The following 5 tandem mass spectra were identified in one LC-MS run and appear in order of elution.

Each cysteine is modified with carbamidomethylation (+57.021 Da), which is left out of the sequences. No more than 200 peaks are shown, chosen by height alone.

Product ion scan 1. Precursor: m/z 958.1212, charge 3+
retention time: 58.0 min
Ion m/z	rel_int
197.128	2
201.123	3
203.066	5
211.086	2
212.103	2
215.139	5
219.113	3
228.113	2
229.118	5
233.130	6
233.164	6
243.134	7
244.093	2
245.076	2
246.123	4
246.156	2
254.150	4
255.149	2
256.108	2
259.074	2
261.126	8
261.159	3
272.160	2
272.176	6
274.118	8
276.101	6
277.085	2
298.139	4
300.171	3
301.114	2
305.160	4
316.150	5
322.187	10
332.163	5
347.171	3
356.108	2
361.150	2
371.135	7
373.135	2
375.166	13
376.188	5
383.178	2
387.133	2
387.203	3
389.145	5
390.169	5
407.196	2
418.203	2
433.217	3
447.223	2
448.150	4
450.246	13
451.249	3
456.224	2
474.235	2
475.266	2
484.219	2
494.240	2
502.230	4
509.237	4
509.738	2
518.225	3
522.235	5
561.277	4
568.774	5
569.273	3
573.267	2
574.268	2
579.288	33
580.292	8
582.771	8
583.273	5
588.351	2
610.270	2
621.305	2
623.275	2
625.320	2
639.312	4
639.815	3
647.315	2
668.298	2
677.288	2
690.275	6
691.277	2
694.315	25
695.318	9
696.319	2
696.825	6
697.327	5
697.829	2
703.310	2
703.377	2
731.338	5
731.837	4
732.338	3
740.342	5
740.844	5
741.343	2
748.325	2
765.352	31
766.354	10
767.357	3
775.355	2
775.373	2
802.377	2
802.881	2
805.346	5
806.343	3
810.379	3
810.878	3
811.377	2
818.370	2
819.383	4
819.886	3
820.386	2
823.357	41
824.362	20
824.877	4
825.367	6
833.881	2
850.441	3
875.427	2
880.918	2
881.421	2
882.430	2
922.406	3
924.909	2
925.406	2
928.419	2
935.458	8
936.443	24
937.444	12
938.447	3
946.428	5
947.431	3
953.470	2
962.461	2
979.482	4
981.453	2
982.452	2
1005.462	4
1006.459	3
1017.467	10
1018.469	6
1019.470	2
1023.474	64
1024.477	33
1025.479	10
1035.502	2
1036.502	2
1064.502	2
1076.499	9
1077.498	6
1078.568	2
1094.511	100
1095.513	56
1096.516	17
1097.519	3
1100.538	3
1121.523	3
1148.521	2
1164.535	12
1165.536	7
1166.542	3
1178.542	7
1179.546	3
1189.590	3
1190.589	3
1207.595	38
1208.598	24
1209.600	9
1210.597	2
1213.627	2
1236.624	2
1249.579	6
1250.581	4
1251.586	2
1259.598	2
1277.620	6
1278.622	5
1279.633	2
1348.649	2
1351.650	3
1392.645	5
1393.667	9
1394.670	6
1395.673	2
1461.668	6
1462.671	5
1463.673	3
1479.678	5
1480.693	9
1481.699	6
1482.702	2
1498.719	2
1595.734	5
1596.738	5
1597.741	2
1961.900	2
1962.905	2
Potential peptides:
1) LEM(+15.99)QGDKQAFIDSWIASLEDEQFR, 0.99
Modifications: oxidation on M3; Taxon: Aliivibrio salmonicida
What each peak is:
322.187: y2+
450.246: y3+
579.288: y4+
694.315: y5+
823.357: y6+
936.443: y7+
1023.474: y8+
1094.511: y9+
1207.595: y10+
1393.667: y11+
1480.693: y12+
1595.734: y13+
243.134: b2+
390.169: b3+
518.225: b4+
690.275: b6+
818.370: b7+
946.428: b8+
1017.467: b9+
509.237: b9++
1164.535: b10+
582.771: b10++
1277.620: b11+
639.312: b11++
1392.645: b12+
696.825: b12++
1479.678: b13+
740.342: b13++
305.160: y2-NH3+
433.217: y3-NH3+
561.277: y4-H2O+
677.288: y5-NH3+
805.346: y6-H2O+
1005.462: y8-H2O+
1076.499: y9-H2O+
1189.590: y10-H2O+
882.430: b8-CH4SO+
928.419: b8-H2O+
953.470: b9-CH4SO+
1100.538: b10-CH4SO+
1213.627: b11-CH4SO+
1259.598: b11-H2O+
1461.668: b13-H2O+
731.338: b13-H2O++
880.918: b15-H2O++
215.139: a2+
201.123: int SL
203.066: int DS
219.113: int AF
229.118: int ID
233.164: int FI-CO
245.076: int ED
246.123: int SW-CO
254.150: int IAS-H2O
256.108: int SW-H2O
259.074: int EM(+15.99)-H2O
261.159: int FI
272.160: int IAS
272.176: int WI-CO
274.118: int SW
276.101: int M(+15.99)Q
277.085: int EM(+15.99)
298.139: int IDS-H2O
300.171: int WI
301.114: int QGD
316.150: int IDS
347.171: int QAF
371.135: int DSW-H2O
373.135: int DEQ
376.188: int FID
387.203: int SWI
389.145: int DSW
447.223: int AFID
448.150: int M(+15.99)QGD
475.266: int KQAF
502.230: int IDSW
451.249: y3+ 13C
509.738: b9++ 13C
580.292: y4+ 13C
583.273: b10++ 13C
639.815: b11++ 13C
691.277: b6+ 13C
695.318: y5+ 13C
696.319: y5+ 13C2
697.327: b12++ 13C
697.829: b12++ 13C2
731.837: b13-H2O++ 13C
732.338: b13-H2O++ 13C2
740.844: b13++ 13C
741.343: b13++ 13C2
806.343: y6-H2O+ 13C
824.362: y6+ 13C
825.367: y6+ 13C2
881.421: b15-H2O++ 13C
937.444: y7+ 13C
938.447: y7+ 13C2
947.431: b8+ 13C
1006.459: y8-H2O+ 13C
1018.469: b9+ 13C
1019.470: b9+ 13C2
1024.477: y8+ 13C
1025.479: y8+ 13C2
1077.498: y9-H2O+ 13C
1095.513: y9+ 13C
1096.516: y9+ 13C2
1097.519: y9+ 13C3
1165.536: b10+ 13C
1166.542: b10+ 13C2
1190.589: y10-H2O+ 13C
1208.598: y10+ 13C
1209.600: y10+ 13C2
1210.597: y10+ 13C3
1278.622: b11+ 13C
1279.633: b11+ 13C2
1394.670: y11+ 13C
1395.673: y11+ 13C2
1462.671: b13-H2O+ 13C
1463.673: b13-H2O+ 13C2
1481.699: y12+ 13C
1482.702: y12+ 13C2
1596.738: y13+ 13C
1597.741: y13+ 13C2
Further peaks fit a co-eluting peptide: AVFTFDSAVEGLEAAYAR (2+), giving y2+ 246.156, y8+ 850.441, y9+ 979.482, y12+ 1236.624, y13+ 1351.650, y14+ 1498.719

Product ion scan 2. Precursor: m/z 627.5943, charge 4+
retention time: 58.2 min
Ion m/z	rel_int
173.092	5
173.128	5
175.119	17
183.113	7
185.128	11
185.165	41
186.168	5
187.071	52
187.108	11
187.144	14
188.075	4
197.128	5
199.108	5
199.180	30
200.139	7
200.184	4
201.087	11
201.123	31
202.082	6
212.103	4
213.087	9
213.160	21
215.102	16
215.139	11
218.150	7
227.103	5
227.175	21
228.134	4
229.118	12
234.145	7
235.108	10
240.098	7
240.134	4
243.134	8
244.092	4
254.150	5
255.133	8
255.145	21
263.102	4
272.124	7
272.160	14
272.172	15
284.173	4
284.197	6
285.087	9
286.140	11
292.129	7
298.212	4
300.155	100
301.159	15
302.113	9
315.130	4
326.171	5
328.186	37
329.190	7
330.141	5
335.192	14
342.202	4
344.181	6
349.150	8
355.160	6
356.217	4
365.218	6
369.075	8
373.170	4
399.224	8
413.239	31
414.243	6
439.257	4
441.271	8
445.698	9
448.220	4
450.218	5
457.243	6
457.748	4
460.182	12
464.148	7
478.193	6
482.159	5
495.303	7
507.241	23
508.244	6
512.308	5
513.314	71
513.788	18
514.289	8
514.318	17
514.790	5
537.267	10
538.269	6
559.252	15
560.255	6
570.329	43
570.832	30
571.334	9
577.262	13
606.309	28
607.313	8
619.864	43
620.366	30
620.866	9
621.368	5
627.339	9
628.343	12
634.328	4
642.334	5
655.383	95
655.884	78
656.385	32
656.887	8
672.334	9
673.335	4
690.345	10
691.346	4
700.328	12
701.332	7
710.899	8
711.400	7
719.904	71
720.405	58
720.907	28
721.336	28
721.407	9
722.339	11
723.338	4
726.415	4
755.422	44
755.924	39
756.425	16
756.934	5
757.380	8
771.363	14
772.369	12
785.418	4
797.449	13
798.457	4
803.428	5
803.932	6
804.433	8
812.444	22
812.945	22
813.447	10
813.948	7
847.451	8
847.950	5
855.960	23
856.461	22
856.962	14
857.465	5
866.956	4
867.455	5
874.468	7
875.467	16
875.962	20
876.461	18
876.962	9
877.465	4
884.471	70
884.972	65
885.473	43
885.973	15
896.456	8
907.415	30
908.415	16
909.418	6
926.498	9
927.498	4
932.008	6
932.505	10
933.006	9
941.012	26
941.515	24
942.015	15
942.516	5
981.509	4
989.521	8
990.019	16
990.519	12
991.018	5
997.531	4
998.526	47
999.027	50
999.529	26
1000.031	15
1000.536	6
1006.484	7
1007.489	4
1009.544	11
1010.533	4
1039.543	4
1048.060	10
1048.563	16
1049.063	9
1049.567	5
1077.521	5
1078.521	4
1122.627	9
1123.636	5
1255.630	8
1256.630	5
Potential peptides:
1) DAIIVDLGSNAEAVILREDQLPR, 0.99
Modifications: none; Taxon: Aliivibrio salmonicida
What each peak is:
175.119: y1+
272.172: y2+
513.314: y4+
757.380: y6+
457.243: y7++
513.788: y8++
570.329: y9++
619.864: y10++
655.383: y11++
719.904: y12++
755.422: y13++
812.444: y14++
855.960: y15++
941.012: y17++
1048.060: y19++
187.071: b2+
300.155: b3+
413.239: b4+
512.308: b5+
884.471: b9+
255.145: y2-NH3+
495.303: y4-H2O+
896.456: y7-NH3+
1009.544: y8-NH3+
1122.627: y9-NH3+
710.899: y12-H2O++
803.932: y14-NH3++
847.451: y15-NH3++
875.467: y16-H2O++
875.962: y16-NH3++
932.505: y17-NH3++
990.019: y18-NH3++
1039.543: y19-NH3++
272.160: a3+
173.092: int AE-CO
185.128: int AI
185.165: int IV-CO
187.108: int VD-CO
199.180: int II-CO
201.087: int AE
201.123: int DL-CO
202.082: int SN
213.160: int IV
215.102: int VD
227.175: int II
229.118: int DL
244.092: int DQ
272.124: int AEA
284.197: int AVI
286.140: int DLG
298.212: int AII
315.130: int NAE
328.186: int IVD
330.141: int GSNA
373.170: int DLGS
441.271: int IIVD
186.168: int IV-CO 13C
188.075: b2+ 13C
200.184: int II-CO 13C
301.159: b3+ 13C
329.190: int IVD 13C
414.243: b4+ 13C
457.748: y7++ 13C
514.289: y8++ 13C
514.318: y4+ 13C
514.790: y8++ 13C2
570.832: y9++ 13C
571.334: y9++ 13C2
620.366: y10++ 13C
620.866: y10++ 13C2
621.368: y10++ 13C3
655.884: y11++ 13C
656.385: y11++ 13C2
656.887: y11++ 13C3
711.400: y12-H2O++ 13C
720.405: y12++ 13C
720.907: y12++ 13C2
721.407: y12++ 13C3
755.924: y13++ 13C
756.425: y13++ 13C2
804.433: y14-NH3++ 13C
812.945: y14++ 13C
813.447: y14++ 13C2
813.948: y14++ 13C3
847.950: y15-NH3++ 13C
856.461: y15++ 13C
856.962: y15++ 13C2
857.465: y15++ 13C3
876.461: y16-NH3++ 13C
876.962: y16-NH3++ 13C2
877.465: y16-NH3++ 13C3
885.473: b9+ 13C
933.006: y17-NH3++ 13C
941.515: y17++ 13C
942.015: y17++ 13C2
942.516: y17++ 13C3
990.519: y18-NH3++ 13C
991.018: y18-NH3++ 13C2
1048.563: y19++ 13C
1049.063: y19++ 13C2
1049.567: y19++ 13C3
1123.636: y9-NH3+ 13C
Further peaks fit a co-eluting peptide: EGYQVILAVWDVGDTSK (3+), giving y2+ 234.145, y3+ 335.192, y4+ 450.218, b4+ 478.193, y5+ 507.241, b5+ 577.262, y6+ 606.309, b6+ 690.345, y7+ 721.336, b7+ 803.428, b8+ 874.468, y8+ 907.415, y9+ 1006.484, y10+ 1077.521

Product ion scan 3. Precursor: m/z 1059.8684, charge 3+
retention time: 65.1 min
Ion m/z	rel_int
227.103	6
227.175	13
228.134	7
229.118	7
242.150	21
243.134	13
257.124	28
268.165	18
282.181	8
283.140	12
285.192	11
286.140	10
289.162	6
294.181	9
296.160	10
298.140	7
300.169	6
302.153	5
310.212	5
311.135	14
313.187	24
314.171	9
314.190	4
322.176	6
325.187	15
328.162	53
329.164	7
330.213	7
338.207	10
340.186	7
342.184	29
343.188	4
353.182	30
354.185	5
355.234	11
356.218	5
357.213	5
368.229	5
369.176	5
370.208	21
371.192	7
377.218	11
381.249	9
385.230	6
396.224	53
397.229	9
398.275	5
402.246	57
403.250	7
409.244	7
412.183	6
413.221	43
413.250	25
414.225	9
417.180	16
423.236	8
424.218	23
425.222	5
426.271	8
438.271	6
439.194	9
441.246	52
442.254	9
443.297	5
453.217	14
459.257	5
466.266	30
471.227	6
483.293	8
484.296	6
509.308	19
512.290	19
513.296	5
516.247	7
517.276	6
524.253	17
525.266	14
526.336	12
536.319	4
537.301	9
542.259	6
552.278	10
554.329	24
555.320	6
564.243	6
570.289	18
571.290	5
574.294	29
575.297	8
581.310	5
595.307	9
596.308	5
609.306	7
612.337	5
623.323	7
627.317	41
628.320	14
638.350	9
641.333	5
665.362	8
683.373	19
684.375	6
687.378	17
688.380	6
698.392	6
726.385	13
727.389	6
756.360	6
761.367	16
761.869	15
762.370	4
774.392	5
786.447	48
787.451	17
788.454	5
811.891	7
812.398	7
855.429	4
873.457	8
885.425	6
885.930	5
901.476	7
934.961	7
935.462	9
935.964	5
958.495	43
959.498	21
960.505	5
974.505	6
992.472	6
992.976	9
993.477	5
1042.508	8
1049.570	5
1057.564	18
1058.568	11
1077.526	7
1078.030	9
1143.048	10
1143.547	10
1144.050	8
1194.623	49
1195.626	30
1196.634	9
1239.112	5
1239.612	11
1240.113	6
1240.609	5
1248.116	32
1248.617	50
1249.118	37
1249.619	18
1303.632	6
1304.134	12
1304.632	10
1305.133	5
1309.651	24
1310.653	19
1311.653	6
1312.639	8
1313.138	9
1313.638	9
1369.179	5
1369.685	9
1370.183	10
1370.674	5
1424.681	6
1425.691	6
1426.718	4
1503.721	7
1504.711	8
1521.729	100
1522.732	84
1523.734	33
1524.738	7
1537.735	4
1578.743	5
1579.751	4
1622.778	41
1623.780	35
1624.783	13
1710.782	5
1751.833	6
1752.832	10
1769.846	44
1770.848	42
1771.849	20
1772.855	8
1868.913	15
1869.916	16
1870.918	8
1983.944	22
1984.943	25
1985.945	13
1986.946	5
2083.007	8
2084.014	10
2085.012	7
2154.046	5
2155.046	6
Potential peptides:
1) AGAQLLEPIMAVDVFTPDDHVGDVIGDLNR, 0.99
Modifications: none; Taxon: Aliivibrio salmonicida
What each peak is:
289.162: y2+
402.246: y3+
517.276: y4+
574.294: y5+
687.378: y6+
786.447: y7+
901.476: y8+
958.495: y9+
1057.564: y10+
1194.623: y11+
1309.651: y12+
1424.681: y13+
1521.729: y14+
761.367: y14++
1622.778: y15+
811.891: y15++
1769.846: y16+
885.425: y16++
934.961: y17++
992.472: y18++
2083.007: y19+
2154.046: y20+
1077.526: y20++
1143.048: y21++
1248.116: y23++
1312.639: y24++
1369.179: y25++
328.162: b4+
441.246: b5+
554.329: b6+
683.373: b7+
1503.721: y14-H2O+
1504.711: y14-NH3+
1751.833: y16-H2O+
1752.832: y16-NH3+
1239.112: y23-H2O++
1239.612: y23-NH3++
1303.632: y24-H2O++
1304.134: y24-NH3++
311.135: b4-NH3+
423.236: b5-H2O+
424.218: b5-NH3+
536.319: b6-H2O+
537.301: b6-NH3+
665.362: b7-H2O+
300.169: a4+
413.250: a5+
526.336: a6+
227.103: int EP
227.175: int LL
228.134: int LN
229.118: int DL
242.150: int QL
243.134: int LE
257.124: int GAQ
286.140: int AVD
302.153: int MAV
313.187: int AQL
314.171: int VDV
322.176: int LEP-H2O
338.207: int LLE-H2O
340.186: int LEP
342.184: int PIM
355.234: int QLL
356.218: int LLE
370.208: int GAQL
371.192: int VGDV
413.221: int PIMA
417.180: int MAVD
426.271: int AQLL
471.227: int EPIM
512.290: int PIMAV
564.243: int PDDHV
627.317: int PIMAVD
314.190: int AQL 13C
329.164: b4+ 13C
343.188: int PIM 13C
403.250: y3+ 13C
414.225: int PIMA 13C
425.222: b5-NH3+ 13C
513.296: int PIMAV 13C
575.297: y5+ 13C
628.320: int PIMAVD 13C
684.375: b7+ 13C
688.380: y6+ 13C
761.869: y14++ 13C
762.370: y14++ 13C2
787.451: y7+ 13C
788.454: y7+ 13C2
812.398: y15++ 13C
885.930: y16++ 13C
935.462: y17++ 13C
935.964: y17++ 13C2
959.498: y9+ 13C
960.505: y9+ 13C2
992.976: y18++ 13C
993.477: y18++ 13C2
1058.568: y10+ 13C
1078.030: y20++ 13C
1143.547: y21++ 13C
1144.050: y21++ 13C2
1195.626: y11+ 13C
1196.634: y11+ 13C2
1240.113: y23-NH3++ 13C
1240.609: y23-NH3++ 13C2
1248.617: y23++ 13C
1249.118: y23++ 13C2
1249.619: y23++ 13C3
1304.632: y24-NH3++ 13C
1305.133: y24-NH3++ 13C2
1310.653: y12+ 13C
1311.653: y12+ 13C2
1313.138: y24++ 13C
1313.638: y24++ 13C2
1369.685: y25++ 13C
1370.183: y25++ 13C2
1370.674: y25++ 13C3
1425.691: y13+ 13C
1522.732: y14+ 13C
1523.734: y14+ 13C2
1524.738: y14+ 13C3
1623.780: y15+ 13C
1624.783: y15+ 13C2
1770.848: y16+ 13C
1771.849: y16+ 13C2
1772.855: y16+ 13C3
2084.014: y19+ 13C
2085.012: y19+ 13C2
2155.046: y20+ 13C

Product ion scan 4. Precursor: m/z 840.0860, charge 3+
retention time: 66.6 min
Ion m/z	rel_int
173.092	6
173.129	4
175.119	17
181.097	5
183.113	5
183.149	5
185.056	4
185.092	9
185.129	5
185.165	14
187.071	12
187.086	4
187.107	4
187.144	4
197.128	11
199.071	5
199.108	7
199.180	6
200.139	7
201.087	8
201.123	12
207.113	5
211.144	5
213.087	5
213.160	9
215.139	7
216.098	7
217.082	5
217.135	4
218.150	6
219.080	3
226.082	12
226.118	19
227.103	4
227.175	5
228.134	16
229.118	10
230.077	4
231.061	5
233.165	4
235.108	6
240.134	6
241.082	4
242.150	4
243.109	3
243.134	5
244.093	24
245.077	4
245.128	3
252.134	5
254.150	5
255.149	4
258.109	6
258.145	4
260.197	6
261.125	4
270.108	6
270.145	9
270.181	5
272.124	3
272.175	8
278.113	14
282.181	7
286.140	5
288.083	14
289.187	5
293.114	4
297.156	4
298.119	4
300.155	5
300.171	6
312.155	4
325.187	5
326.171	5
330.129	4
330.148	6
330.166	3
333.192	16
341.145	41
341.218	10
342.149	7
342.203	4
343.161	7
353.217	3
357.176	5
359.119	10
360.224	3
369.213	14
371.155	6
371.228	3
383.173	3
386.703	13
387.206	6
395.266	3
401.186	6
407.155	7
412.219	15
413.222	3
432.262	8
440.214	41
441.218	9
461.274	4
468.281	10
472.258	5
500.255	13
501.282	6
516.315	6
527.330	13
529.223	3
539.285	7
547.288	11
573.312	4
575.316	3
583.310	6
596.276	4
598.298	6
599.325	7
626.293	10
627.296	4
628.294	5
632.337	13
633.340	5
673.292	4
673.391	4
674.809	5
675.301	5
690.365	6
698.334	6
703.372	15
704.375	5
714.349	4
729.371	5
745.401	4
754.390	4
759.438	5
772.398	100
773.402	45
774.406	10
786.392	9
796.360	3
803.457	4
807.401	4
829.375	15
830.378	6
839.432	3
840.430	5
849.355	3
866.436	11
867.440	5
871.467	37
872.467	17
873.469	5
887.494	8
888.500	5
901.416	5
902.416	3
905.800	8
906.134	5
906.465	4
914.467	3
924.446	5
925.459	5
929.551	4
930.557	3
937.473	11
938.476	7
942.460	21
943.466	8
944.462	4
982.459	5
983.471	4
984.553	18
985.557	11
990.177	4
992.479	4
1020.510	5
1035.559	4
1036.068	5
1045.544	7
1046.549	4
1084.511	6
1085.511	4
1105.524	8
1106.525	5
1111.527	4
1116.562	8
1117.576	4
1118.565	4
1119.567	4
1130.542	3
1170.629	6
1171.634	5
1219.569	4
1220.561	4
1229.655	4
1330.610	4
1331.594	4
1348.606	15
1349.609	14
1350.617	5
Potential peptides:
1) MPTAVVDDIYNEWLVPQDVWK, 0.99
Modifications: none; Taxon: Aliivibrio salmonicida
What each peak is:
333.192: y2+
432.262: y3+
547.288: y4+
772.398: y6+
386.703: y6++
871.467: y7+
984.553: y8+
1170.629: y9+
330.148: b3+
401.186: b4+
500.255: b5+
599.325: b6+
714.349: b7+
829.375: b8+
942.460: b9+
1105.524: b10+
1219.569: b11+
1348.606: b12+
754.390: y6-H2O+
383.173: b4-H2O+
924.446: b9-H2O+
1330.610: b12-H2O+
1331.594: b12-NH3+
472.258: a5+
914.467: a9+
252.134: int PTA-H2O
270.145: int PTA
270.181: int AVV
325.187: int VPQ
330.129: int VDD
341.145: int PQD
343.161: int QDV
369.213: int PTAV
371.228: int TAVV
407.155: int YNE
440.214: int VPQD
468.281: int PTAVV
583.310: int PTAVVD
626.293: int PQDVW
342.149: int PQD 13C
387.206: y6++ 13C
441.218: int VPQD 13C
627.296: int PQDVW 13C
773.402: y6+ 13C
774.406: y6+ 13C2
830.378: b8+ 13C
872.467: y7+ 13C
873.469: y7+ 13C2
943.466: b9+ 13C
944.462: b9+ 13C2
985.557: y8+ 13C
1106.525: b10+ 13C
1171.634: y9+ 13C
1349.609: b12+ 13C
1350.617: b12+ 13C2

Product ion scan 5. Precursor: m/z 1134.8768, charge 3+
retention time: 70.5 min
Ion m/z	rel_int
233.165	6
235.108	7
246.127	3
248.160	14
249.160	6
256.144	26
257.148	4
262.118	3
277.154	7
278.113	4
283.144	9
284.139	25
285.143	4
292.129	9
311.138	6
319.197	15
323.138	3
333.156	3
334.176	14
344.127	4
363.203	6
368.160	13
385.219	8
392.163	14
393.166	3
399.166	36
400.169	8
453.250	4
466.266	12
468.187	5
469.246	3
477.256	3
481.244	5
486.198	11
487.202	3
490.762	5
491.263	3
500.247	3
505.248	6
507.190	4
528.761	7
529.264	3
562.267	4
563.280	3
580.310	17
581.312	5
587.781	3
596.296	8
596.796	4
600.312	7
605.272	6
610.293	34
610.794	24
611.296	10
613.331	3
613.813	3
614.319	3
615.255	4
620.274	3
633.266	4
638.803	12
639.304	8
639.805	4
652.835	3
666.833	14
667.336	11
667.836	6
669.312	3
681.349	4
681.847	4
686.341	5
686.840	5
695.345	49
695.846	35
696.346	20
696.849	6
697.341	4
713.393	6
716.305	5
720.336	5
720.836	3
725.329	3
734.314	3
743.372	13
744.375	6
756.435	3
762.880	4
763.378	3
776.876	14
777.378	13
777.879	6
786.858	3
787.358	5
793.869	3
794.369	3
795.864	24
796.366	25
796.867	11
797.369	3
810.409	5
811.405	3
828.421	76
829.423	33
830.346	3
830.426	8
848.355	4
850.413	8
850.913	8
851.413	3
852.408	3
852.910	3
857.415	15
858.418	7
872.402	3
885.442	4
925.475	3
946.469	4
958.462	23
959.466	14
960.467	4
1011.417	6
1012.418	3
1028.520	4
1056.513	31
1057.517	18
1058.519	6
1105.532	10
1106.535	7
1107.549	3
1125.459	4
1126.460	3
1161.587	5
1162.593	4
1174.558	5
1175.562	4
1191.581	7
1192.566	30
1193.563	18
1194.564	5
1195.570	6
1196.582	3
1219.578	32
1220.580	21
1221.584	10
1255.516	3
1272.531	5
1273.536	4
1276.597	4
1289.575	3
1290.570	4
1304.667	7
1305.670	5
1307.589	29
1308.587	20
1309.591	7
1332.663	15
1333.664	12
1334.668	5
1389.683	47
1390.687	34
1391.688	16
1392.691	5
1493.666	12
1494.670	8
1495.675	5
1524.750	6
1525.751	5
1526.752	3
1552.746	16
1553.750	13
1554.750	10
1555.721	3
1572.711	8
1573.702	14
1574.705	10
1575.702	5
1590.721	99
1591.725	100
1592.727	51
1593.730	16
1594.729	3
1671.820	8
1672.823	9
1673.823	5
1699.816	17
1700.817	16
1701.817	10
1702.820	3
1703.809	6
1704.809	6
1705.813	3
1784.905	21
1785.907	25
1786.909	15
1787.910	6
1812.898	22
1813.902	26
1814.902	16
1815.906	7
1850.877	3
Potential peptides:
1) SQLDRIDPMYLGYFIPWDSFTNYNFATK, 0.99
Modifications: none; Taxon: Aliivibrio salmonicida
What each peak is:
248.160: y2+
319.197: y3+
466.266: y4+
580.310: y5+
743.372: y6+
857.415: y7+
958.462: y8+
1105.532: y9+
1192.566: y10+
1307.589: y11+
1493.666: y12+
1590.721: y13+
795.864: y13++
1703.809: y14+
1850.877: y15+
600.312: b5+
713.393: b6+
828.421: b7+
925.475: b8+
1056.513: b9+
528.761: b9++
1219.578: b10+
610.293: b10++
1332.663: b11+
666.833: b11++
1389.683: b12+
695.345: b12++
1552.746: b13+
776.876: b13++
1699.816: b14+
850.413: b14++
1812.898: b15+
563.280: y5-NH3+
1174.558: y10-H2O+
587.781: y10-H2O++
1289.575: y11-H2O+
1290.570: y11-NH3+
1572.711: y13-H2O+
1573.702: y13-NH3+
786.858: y13-H2O++
787.358: y13-NH3++
810.409: b7-H2O+
686.341: b12-H2O++
946.469: b16-H2O++
1028.520: a9+
1191.581: a10+
1304.667: a11+
1524.750: a13+
1671.820: a14+
1784.905: a15+
1701.817: precursor++
235.108: int SF
249.160: int YL-CO
256.144: int PW-CO
262.118: int NF
277.154: int YL
278.113: int NY
283.144: int YF-CO
284.139: int PW
311.138: int YF
333.156: int NFA
334.176: int YLG
344.127: int DPM
368.160: int GYF
385.219: int LDR
392.163: int PMY
399.166: int PWD
481.244: int LGYF
486.198: int PWDS
500.247: int DRID
505.248: int PMYL
507.190: int DPMY
562.267: int PMYLG
633.266: int PWDSF
725.329: int PMYLGY
734.314: int PWDSFT
257.148: int PW-CO 13C
285.143: int PW 13C
393.166: int PMY 13C
400.169: int PWD 13C
487.202: int PWDS 13C
529.264: b9++ 13C
581.312: y5+ 13C
610.794: b10++ 13C
611.296: b10++ 13C2
667.336: b11++ 13C
667.836: b11++ 13C2
686.840: b12-H2O++ 13C
695.846: b12++ 13C
696.346: b12++ 13C2
696.849: b12++ 13C3
744.375: y6+ 13C
777.378: b13++ 13C
777.879: b13++ 13C2
796.366: y13++ 13C
796.867: y13++ 13C2
797.369: y13++ 13C3
811.405: b7-H2O+ 13C
829.423: b7+ 13C
830.426: b7+ 13C2
850.913: b14++ 13C
851.413: b14++ 13C2
858.418: y7+ 13C
959.466: y8+ 13C
960.467: y8+ 13C2
1057.517: b9+ 13C
1058.519: b9+ 13C2
1106.535: y9+ 13C
1175.562: y10-H2O+ 13C
1193.563: y10+ 13C
1194.564: y10+ 13C2
1195.570: y10+ 13C3
1220.580: b10+ 13C
1221.584: b10+ 13C2
1305.670: a11+ 13C
1308.587: y11+ 13C
1309.591: y11+ 13C2
1333.664: b11+ 13C
1334.668: b11+ 13C2
1390.687: b12+ 13C
1391.688: b12+ 13C2
1392.691: b12+ 13C3
1494.670: y12+ 13C
1495.675: y12+ 13C2
1525.751: a13+ 13C
1526.752: a13+ 13C2
1553.750: b13+ 13C
1554.750: b13+ 13C2
1574.705: y13-NH3+ 13C
1575.702: y13-NH3+ 13C2
1591.725: y13+ 13C
1592.727: y13+ 13C2
1593.730: y13+ 13C3
1672.823: a14+ 13C
1673.823: a14+ 13C2
1700.817: b14+ 13C
1704.809: y14+ 13C
1705.813: y14+ 13C2
1785.907: a15+ 13C
1786.909: a15+ 13C2
1787.910: a15+ 13C3
1813.902: b15+ 13C
1814.902: b15+ 13C2
1815.906: b15+ 13C3

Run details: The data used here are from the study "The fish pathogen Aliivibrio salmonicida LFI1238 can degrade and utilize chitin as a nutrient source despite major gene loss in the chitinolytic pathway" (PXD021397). Material from Aliivibrio salmonicida LFI1238 was analysed. Recorded for this sample: strain: LFI1238; medium: minimal medium with 1% beta-chitin as sole carbon source; time: mid-exponential phase. The digesting enzyme was trypsin. The fragmentation method was HCD, and the measurements were made on Q Exactive.